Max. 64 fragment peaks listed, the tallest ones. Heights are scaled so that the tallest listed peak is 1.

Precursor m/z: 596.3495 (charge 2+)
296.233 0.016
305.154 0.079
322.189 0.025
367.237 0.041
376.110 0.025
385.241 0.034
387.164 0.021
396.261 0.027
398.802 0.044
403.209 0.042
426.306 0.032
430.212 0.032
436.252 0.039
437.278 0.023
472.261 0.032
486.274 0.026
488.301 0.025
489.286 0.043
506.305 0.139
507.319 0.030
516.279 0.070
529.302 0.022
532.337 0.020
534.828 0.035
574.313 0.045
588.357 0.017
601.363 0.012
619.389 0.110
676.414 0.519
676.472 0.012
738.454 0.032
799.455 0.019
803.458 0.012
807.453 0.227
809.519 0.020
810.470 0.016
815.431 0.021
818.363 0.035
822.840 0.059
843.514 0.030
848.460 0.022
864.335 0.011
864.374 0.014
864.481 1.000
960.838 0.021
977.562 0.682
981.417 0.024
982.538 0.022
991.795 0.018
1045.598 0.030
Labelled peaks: 322.189 (y2), 506.305 (y4), 619.389 (y5), 676.414 (y6), 807.453 (y7), 864.481 (y8), 977.562 (y9), 489.286 (y9++), 385.241 (b4), 516.279 (b5), 488.301 (y4-H2O), 367.237 (b4-H2O)
Leading candidate: TLLGMGLALFR
Estimated confidence: 99%
Alternatives: none
PTMs: none | Formula: C55H94N14O13S | Calculated monoisotopic mass: 1190.6846 Da | Error: -0.1 ppm | Backbone bonds with an ion: 7 of 10 | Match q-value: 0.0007 | Measured neutral mass: 1190.684 Da | Peptide ends: one end was not made by the enzyme

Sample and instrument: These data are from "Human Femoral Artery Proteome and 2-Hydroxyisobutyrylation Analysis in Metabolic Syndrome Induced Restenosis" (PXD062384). The sample material stems from Homo sapiens. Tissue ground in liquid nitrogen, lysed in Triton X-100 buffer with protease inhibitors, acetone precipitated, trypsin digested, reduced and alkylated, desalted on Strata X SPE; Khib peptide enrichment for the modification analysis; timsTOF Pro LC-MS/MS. For digestion, trypsin was used. MS used: timsTOF Pro. The software merged each recognised isotope cluster into one peak at charge 1.